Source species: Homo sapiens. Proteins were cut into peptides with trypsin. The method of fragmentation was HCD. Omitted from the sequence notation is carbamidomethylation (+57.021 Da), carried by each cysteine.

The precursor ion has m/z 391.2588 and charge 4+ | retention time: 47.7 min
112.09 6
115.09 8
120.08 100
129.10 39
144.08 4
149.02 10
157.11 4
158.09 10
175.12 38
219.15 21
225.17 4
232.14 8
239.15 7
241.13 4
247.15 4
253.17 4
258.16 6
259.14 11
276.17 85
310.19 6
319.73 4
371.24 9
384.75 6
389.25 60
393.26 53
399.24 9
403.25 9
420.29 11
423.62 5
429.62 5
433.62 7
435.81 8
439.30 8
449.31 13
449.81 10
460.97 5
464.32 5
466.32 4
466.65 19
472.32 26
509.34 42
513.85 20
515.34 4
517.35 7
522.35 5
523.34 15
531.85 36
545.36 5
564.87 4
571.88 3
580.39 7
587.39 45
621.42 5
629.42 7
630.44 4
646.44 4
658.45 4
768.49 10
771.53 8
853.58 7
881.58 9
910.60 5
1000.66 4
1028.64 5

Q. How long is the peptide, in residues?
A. Residues: 12.

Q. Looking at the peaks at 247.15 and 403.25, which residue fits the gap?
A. The residue matching the gap of 156.10 is arginine (R), residue mass 156.10.

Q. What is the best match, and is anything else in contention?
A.
1. FVRILRIFKLTR (prob. 99%)

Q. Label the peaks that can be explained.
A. imm F at 120.08, y2 at 276.17, y3 at 389.25, b6^2 at 393.26, b9^2 at 587.39, y1 at 175.12, y11^3 at 472.32, a2 at 219.15, b8^2 at 523.34, y2-NH3 at 259.14, b6-NH3 at 768.49, y1-NH3 at 158.09, b7^2 at 449.81, b7-NH3 at 881.58, b3 at 403.25, y3-H2O at 371.24, y10^3 at 439.30, y4 at 517.35, y9^2 at 580.39, b5 at 629.42, b6-NH3^2 at 384.75, imm R-NH3 at 112.09, y2-H2O at 258.16, internal RIFK at 545.36, b10^3 at 429.62, b8-NH3 at 1028.64, y1-H2O at 157.11, b2 at 247.15, y10^2 at 658.45, y9-NH3^2 at 571.88

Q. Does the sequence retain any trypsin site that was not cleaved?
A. The peptide has 3, after R3, R6 and K9.

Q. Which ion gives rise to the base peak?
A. m/z 120.08 is assigned as imm F, that is, the immonium ion of phenylalanine.

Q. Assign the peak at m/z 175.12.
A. The ion y1 gives the peak at m/z 175.12; it corresponds to the last residue (R), charge 1+.